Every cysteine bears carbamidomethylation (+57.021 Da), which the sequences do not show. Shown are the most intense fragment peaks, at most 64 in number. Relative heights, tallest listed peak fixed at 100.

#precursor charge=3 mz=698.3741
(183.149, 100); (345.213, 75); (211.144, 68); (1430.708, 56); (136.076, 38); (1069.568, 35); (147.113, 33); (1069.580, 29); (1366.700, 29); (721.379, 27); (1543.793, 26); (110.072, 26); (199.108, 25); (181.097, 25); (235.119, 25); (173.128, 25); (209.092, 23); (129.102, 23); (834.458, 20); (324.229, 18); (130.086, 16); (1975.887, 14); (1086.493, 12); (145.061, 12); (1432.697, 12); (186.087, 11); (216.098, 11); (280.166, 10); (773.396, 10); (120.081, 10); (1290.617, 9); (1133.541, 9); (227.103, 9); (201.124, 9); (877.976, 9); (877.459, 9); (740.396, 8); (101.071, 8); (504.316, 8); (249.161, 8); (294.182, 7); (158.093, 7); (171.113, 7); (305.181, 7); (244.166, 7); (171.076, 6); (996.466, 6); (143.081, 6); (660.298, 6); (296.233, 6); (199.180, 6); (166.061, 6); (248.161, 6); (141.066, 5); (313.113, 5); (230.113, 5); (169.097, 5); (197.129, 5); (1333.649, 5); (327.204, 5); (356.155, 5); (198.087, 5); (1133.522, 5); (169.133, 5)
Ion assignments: 147.113 = y1 +K; 248.161 = y2 +T; 345.213 = y3 +P; 1133.541 = y10; 1333.649 = y12 +TV; 1430.708 = y13 +P; 1543.793 = y14 +L; 877.459 = y16++ +PI; 227.103 = b2 +EP; 129.102 = y1-H2O; 130.086 = y1-NH3; 327.204 = y3-H2O; 249.161 = y5-H2O++; 1366.700 = y13-CH4SO; 209.092 = b2-H2O; 199.108 = a2; 324.229 = int IPI; 110.072 = immonium H; 136.076 = immonium Y
Sequence: EPIPILPTVHYNM(ox)GGIPTK [99%]
Chemical formula: C96H153N23O27S
Calculated monoisotopic mass: 2092.1027 Da
Precursor neutral mass: 2092.100 Da

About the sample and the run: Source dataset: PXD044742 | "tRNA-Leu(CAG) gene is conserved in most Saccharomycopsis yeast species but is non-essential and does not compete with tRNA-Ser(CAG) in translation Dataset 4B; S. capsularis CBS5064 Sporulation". The analysed material came from Saccharomycopsis capsularis. Conditions of this sample: strain: CBS 5064; material: cells; treatment: sporulation conditions; medium: YM agar; time: 24 days at 25 °C. Protein cleavage by trypsin. Recorded on Q Exactive. Note that fragments of known charge are reported as if singly charged.